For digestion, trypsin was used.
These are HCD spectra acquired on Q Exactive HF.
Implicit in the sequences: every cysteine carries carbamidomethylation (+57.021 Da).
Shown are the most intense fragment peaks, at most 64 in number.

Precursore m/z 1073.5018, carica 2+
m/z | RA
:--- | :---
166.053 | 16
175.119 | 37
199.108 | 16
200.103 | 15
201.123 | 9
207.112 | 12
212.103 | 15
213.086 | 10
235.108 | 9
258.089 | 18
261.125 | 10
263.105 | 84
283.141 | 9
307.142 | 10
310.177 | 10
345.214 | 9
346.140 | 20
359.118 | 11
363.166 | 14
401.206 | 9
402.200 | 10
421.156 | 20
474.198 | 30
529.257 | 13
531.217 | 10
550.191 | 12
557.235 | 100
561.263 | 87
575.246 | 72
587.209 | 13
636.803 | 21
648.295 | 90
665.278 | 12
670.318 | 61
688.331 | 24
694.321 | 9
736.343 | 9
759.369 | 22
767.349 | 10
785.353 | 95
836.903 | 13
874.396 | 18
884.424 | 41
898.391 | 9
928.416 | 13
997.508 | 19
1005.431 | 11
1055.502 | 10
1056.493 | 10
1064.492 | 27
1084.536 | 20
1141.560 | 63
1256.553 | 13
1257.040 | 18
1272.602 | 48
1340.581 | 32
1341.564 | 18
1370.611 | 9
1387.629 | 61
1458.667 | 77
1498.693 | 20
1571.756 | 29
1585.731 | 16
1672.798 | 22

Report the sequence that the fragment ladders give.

The neutral mass calculated from the precursor m/z 1073.5018 and charge 2+ is 2144.989 Da.

Series: y; read from: C-terminus; start: water plus a proton (19.018):
y1 175.119: +156.101 = R
y(n) 561.263: +386.144 = a gap, left open
y(n) 648.295: +87.032 = S
y(n) 785.353: +137.058 = H
y(n) 884.424: +99.071 = V
y(n) 997.508: +113.084 = L/I
y(n) 1084.536: +87.028 = S
y(n) 1141.560: +57.024 = G
y(n) 1272.602: +131.042 = M
y(n) 1387.629: +115.027 = D
y(n) 1458.667: +71.038 = A
y(n) 1571.756: +113.089 = L/I
y(n) 1672.798: +101.042 = T
MH+ exceeds the last y ion by 473.20, corresponding to a gap, left open

The b ladder begins at 1.007 (a proton) and is read from the N-terminus:
b(n) 346.140: +345.133 = a gap, left open
b(n) 474.198: +128.058 = Q
b(n) 575.246: +101.048 = T
b(n) 688.331: +113.085 = L/I
b(n) 759.369: +71.038 = A
b(n) 874.396: +115.027 = D
b(n) 1005.431: +131.035 = M
b(n) 1498.693: +493.262 = a gap, left open
b(n) 1585.731: +87.038 = S

Together the steps give <gap 345.133>QTLADMGSLVHS<gap 386.144>R, with each open stretch written as its mass. Each L may be isoleucine.

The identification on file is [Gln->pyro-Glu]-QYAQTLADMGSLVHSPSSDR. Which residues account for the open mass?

345.133: [Gln->pyro-Glu]-QYA, 345.132 by calculation
386.144: PSSD, 386.144 by calculation
Total: 2144.980 Da calculated, 2144.989 Da from the precursor.

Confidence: 0.99
Matched peaks: 557.235 (b5-H2O) | 785.353 (y7) | 648.295 (y6) | 561.263 (y5) | 1458.667 (y14) | 575.246 (b5) | 1141.560 (y11) | 1387.629 (y13) | 670.318 (b6-H2O) | 1272.602 (y12) | 884.424 (y8) | 175.119 (y1) | 474.198 (b4) | 1571.756 (y15) | 1064.492 (parent-H2O++) | 688.331 (b6) | 759.369 (b7) | 1672.798 (y16) | 636.803 (y12++) | 346.140 (b3) | 1084.536 (y10) | 1498.693 (b14) | 997.508 (y9) | 874.396 (b8) | 1585.731 (b15) | 200.103 (AQ internal) | 363.166 (YAQ internal) | 836.903 (y16++) | 207.112 (YA-CO internal) | 1005.431 (b9) | 767.349 (y7-H2O) | 1370.611 (y13-NH3) | 694.321 (y13++) | 201.123 (SL internal) | 401.206 (TLAD internal) | 235.108 (YA internal)